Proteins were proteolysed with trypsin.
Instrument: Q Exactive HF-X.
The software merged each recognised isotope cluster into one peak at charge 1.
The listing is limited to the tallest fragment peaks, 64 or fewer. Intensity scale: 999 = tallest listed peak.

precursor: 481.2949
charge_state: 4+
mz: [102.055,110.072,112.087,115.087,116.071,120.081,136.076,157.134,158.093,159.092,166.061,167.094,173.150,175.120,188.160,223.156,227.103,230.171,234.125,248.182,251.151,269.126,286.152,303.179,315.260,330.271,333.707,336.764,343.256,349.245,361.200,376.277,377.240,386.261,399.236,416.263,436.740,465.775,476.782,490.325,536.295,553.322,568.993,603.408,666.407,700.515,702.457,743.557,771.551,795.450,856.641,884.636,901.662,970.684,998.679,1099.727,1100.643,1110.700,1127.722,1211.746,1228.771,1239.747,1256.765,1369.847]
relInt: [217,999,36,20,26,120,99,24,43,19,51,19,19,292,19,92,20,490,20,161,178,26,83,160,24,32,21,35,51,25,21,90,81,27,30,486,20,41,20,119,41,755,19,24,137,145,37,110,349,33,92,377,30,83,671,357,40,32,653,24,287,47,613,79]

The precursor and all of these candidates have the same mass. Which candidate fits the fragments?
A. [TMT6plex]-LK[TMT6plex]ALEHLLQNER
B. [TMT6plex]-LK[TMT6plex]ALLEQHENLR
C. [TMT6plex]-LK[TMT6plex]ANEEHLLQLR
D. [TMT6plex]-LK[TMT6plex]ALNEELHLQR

D.

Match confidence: very strong
Assignments:
mz,ion
102.06,imm(E)
110.07,imm(H)
112.09,imm(R-NH3)
158.09,y1-NH3
175.12,y1
223.16,int LH-CO
230.17,whole tag
251.15,int LH
286.15,y2-NH3
303.18,y2
315.26,a1
333.71,y5^2
343.26,b1
399.24,y3-NH3
416.26,y3
536.30,y4-NH3
553.32,y4
666.41,y5
700.52,b2
743.56,a3
771.55,b3
795.45,y6
856.64,a4
884.64,b4
970.68,a5
998.68,b5
1099.73,a6
1110.70,b6-NH3
1127.72,b6
1228.77,a7
1239.75,b7-NH3
1256.77,b7
1369.85,b8